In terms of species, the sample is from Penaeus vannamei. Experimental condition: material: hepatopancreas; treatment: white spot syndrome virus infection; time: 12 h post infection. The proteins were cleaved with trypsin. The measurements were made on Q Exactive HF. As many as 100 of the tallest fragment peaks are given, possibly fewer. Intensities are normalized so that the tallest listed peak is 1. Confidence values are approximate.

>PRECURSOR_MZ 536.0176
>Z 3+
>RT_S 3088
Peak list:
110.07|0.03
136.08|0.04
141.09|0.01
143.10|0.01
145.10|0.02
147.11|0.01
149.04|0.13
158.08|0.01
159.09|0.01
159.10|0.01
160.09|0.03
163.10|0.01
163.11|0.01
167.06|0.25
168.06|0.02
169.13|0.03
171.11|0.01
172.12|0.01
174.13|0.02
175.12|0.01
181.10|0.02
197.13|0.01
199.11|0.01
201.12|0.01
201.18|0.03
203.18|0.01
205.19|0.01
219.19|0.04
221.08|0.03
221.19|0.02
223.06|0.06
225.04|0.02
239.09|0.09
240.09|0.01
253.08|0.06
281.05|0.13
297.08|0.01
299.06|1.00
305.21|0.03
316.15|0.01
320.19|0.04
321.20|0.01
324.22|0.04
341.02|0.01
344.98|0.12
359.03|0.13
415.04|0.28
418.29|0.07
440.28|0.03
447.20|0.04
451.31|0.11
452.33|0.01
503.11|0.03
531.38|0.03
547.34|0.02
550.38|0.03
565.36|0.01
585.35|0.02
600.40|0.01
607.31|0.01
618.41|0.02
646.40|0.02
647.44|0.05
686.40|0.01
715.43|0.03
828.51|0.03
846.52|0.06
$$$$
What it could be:
1. [+304.2054]-IISLDLPVK[+304.2054]: 0.90
Matched intensity: 12%
Backbone bonds with an ion: 7 of 8
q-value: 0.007
Taxon: Penaeus vannamei
Measured neutral mass: 1605.031 Da
Fragment annotation:
451.31: y1 +K[+304.2054]
550.38: y2 +V
647.44: y3 +P
324.22: y3 2+
418.29: b1 +[+304.2054]-I
531.38: b2 +I
618.41: b3 +S
846.52: b5 +LD
600.40: b3-H2O
828.51: b5-H2O